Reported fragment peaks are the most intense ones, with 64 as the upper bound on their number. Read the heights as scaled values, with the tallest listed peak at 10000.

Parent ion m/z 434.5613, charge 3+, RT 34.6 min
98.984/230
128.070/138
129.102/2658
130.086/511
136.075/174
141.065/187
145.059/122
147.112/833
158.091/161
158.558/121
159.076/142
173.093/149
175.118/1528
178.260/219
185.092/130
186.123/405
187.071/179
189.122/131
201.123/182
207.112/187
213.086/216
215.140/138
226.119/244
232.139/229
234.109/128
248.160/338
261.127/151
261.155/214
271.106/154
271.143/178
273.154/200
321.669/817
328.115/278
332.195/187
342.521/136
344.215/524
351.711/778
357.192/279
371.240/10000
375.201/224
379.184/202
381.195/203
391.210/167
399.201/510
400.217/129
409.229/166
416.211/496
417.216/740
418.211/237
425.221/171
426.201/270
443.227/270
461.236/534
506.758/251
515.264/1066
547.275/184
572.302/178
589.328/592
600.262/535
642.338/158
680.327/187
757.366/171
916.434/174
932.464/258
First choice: SGKPDDLKEANK [0.99]
Molecular formula: C54H92N16O21
Mass error: -0.2 ppm
Explained intensity: 31%
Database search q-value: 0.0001
Order taken from the database: S1-G2
Ion assignments: 129.102 -> y1-18, 130.086 -> y1-17, 145.059 -> b2, 147.112 -> y1, 261.155 -> y2, 273.154 -> b3, 328.115 -> int(PDD), 332.195 -> y3, 351.711 -> y6(2+), 400.217 -> y7-18(2+), 409.229 -> y7(2+), 443.227 -> y4-18, 461.236 -> y4, 506.758 -> y9-17(2+), 515.264 -> y9(2+), 572.302 -> y5-17, 589.328 -> y5, 600.262 -> b6, 932.464 -> y8

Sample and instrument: Recorded for this sample: organism: Saccharomyces cerevisiae. The peptides come from proteins digested with trypsin. Note that fragmentation was by HCD.